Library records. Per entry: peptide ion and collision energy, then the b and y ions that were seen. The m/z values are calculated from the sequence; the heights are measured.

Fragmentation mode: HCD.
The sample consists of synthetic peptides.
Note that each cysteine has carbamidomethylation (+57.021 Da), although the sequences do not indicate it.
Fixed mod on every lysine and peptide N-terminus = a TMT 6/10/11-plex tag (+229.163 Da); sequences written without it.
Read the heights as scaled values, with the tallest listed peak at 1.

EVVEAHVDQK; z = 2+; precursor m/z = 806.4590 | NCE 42
359.213, 1.00 "b1" | 376.276, 0.26 "y1" | 428.248, 0.02 "y5++" | 447.748, 0.02 "b6++" | 458.281, 0.72 "b2" | 504.334, 0.75 "y2"
554.795, 0.03 "b8++" | 557.350, 0.47 "b3" | 619.361, 0.41 "y3" | 627.356, 0.01 "y9++" | 686.392, 0.87 "b4" | 718.430, 0.26 "y4"
757.429, 0.63 "b5" | 855.489, 0.21 "y5" | 894.488, 0.29 "b6" | 926.526, 0.15 "y6" | 993.557, 0.07 "b7" | 1055.568, 0.08 "y7"
1108.584, 0.13 "b8" | 1154.637, 0.06 "y8" | 1236.642, 0.02 "b9" | 1253.705, 0.04 "y9"

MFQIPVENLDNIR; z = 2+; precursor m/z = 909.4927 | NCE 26
175.119, 0.14 "y1" | 288.203, 0.03 "y2" | 361.211, 0.29 "b1" | 402.246, 0.48 "y3" | 508.279, 0.19 "b2" | 517.273, 0.02 "y4"
630.357, 0.02 "y5" | 636.338, 0.44 "b3" | 744.400, 0.15 "y6" | 749.422, 0.94 "b4" | 846.474, 0.05 "b5" | 873.442, 0.06 "y7"
945.543, 0.07 "b6" | 972.511, 0.02 "y8" | 1069.564, 1.00 "y9" | 1074.586, 0.12 "b7" | 1182.648, 0.16 "y10" | 1188.628, 0.03 "b8"
1301.713, 0.04 "b9" | 1310.706, 0.11 "y11" | 1416.740, 0.20 "b10" | 1457.775, 0.18 "y12" | 1530.782, 0.03 "b11" | 1643.866, 0.04 "b12"

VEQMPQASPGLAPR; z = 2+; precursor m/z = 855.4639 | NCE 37
175.119, 0.14 "y1" | 272.172, 0.22 "y2" | 329.239, 0.45 "b1" | 343.209, 0.09 "y3" | 456.293, 0.03 "y4" | 458.281, 0.63 "b2"
497.277, 0.03 "y10++" | 513.314, 0.03 "y5" | 586.340, 0.90 "b3" | 610.367, 0.29 "y6" | 697.399, 0.14 "y7" | 717.380, 0.72 "b4"
768.436, 0.12 "y8" | 814.433, 0.03 "b5" | 896.495, 0.07 "y9" | 942.492, 0.17 "b6" | 993.548, 1.00 "y10" | 1013.529, 0.18 "b7"
1100.561, 0.20 "b8" | 1124.588, 0.26 "y11" | 1252.647, 0.24 "y12" | 1254.635, 0.05 "b10" | 1367.719, 0.05 "b11" | 1381.689, 0.38 "y13"
1438.756, 0.04 "b12"

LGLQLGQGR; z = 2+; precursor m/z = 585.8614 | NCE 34
175.119, 0.69 "y1" | 232.140, 0.18 "y2" | 343.254, 0.97 "b1" | 360.199, 0.08 "y3" | 400.276, 0.43 "b2" | 417.220, 0.28 "y4"
513.360, 0.54 "b3" | 530.305, 0.22 "y5" | 641.418, 1.00 "b4" | 658.363, 0.23 "y6" | 754.502, 0.35 "b5" | 771.447, 0.09 "y7"
811.524, 0.25 "b6" | 828.469, 0.78 "y8" | 939.582, 0.20 "b7" | 996.604, 0.17 "b8"